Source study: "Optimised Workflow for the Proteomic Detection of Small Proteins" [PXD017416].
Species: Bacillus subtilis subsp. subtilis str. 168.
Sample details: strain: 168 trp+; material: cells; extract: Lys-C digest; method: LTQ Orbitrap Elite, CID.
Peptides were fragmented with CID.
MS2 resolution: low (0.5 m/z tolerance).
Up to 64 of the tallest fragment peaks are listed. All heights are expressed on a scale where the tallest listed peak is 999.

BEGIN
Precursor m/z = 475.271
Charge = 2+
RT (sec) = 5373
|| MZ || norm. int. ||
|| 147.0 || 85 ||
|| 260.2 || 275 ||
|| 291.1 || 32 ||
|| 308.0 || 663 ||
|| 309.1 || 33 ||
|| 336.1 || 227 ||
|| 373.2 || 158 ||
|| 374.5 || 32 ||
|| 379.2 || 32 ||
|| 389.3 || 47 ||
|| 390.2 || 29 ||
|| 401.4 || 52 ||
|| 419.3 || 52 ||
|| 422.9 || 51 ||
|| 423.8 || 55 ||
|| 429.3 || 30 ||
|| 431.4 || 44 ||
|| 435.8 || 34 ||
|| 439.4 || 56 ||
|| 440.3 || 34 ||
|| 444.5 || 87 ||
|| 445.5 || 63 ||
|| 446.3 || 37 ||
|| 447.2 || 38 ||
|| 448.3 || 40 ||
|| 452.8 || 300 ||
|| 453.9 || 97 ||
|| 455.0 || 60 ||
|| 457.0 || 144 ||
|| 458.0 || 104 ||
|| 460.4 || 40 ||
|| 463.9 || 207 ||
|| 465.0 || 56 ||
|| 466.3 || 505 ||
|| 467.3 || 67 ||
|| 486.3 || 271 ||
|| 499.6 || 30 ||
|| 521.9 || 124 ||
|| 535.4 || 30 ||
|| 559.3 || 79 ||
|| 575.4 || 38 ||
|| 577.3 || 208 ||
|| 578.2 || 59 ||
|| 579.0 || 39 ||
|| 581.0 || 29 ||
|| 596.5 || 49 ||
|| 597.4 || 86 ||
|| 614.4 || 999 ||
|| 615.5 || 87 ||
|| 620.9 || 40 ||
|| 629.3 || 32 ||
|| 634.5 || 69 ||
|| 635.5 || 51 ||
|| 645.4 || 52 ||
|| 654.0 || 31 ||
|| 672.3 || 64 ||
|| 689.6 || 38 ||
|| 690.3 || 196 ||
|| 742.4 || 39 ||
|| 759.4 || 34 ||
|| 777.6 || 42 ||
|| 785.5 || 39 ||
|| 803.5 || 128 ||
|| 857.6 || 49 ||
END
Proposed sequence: [+57.0215]-DYQLLLK
Assignment confidence: 0.75
Other candidates: D[+57.0215]YQLLLK (0.10); something unlisted (0.15)
Source protein: Protein YtsP (ytsP, O34553)
Taxon: Bacillus subtilis
Neutral mass: 948.527 Da
Interpreted peaks, taking the likeliest candidate:
147.0 y1
260.2 y2
373.2 y3
486.3 y4
614.4 y5
336.1 b2
577.3 b4
690.3 b5
803.5 b6
597.4 y5-NH3
559.3 b4-H2O
672.3 b5-H2O
785.5 b6-H2O
308.0 a2
466.3 parent-H2O^2
578.2 b4 M+1
615.5 y5 M+1